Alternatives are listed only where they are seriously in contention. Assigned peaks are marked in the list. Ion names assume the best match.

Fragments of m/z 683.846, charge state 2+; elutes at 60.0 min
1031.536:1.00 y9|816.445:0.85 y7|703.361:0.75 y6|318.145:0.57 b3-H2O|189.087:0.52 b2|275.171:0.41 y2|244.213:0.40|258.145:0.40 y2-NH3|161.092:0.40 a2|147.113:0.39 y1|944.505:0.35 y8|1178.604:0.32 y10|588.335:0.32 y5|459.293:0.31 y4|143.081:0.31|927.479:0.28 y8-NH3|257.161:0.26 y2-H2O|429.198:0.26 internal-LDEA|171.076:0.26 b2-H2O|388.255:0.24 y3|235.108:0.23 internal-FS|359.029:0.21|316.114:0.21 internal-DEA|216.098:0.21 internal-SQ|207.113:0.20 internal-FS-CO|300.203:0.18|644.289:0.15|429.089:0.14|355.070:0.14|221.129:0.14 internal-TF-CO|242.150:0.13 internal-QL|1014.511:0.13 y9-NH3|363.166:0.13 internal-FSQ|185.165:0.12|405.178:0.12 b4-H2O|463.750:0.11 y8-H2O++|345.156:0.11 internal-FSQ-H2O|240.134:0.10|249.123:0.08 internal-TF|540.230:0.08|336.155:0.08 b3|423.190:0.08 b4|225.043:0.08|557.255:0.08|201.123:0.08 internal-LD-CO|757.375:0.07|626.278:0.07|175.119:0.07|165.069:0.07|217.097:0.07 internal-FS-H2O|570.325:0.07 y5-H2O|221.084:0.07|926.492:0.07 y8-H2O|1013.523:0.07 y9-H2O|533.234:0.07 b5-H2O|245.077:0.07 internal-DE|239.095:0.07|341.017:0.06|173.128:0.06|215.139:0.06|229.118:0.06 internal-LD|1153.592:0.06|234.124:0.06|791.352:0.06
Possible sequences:
* STFSQLDEAIQK (secure, 99%)
Explained intensity: 79% | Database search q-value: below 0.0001 | Order not fixed by the main ion series: S1-T2

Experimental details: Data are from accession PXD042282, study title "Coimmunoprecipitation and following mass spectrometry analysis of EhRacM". Sampled organism(s): Entamoeba histolytica HM-1:IMSS. Experimental condition: strain: HM-1:IMSS; material: trophozoites; genotype: empty vector (pEhEx-HA mock); treatment: DSP crosslinking; medium: BIS medium; extract: anti-HA co-immunoprecipitation eluate. Digestion enzyme: trypsin. Recorded on Orbitrap Fusion Lumos.